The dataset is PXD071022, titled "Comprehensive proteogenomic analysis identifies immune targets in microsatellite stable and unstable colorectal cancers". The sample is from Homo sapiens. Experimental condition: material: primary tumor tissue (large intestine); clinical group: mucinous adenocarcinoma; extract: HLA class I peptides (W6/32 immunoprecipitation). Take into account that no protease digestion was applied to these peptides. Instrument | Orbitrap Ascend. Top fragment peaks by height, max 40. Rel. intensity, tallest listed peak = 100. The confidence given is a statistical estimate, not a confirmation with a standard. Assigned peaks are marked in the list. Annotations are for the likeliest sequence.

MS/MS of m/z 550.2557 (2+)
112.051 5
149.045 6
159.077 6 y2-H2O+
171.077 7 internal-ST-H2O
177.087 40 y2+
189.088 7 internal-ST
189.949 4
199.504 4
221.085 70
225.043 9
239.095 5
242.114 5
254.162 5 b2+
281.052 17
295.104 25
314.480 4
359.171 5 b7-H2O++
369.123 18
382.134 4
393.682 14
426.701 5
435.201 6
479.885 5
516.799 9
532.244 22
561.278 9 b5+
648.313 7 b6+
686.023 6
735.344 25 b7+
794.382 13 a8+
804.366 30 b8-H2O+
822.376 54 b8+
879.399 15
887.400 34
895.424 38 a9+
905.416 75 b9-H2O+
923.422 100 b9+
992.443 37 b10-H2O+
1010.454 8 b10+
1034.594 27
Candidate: RPGYSSSSTSA
Match confidence: high
Competing matches: none close
Monoisotopic mass: 1098.4942 Da; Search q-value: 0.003; Organism: Homo sapiens; Observed mass: 1098.497 Da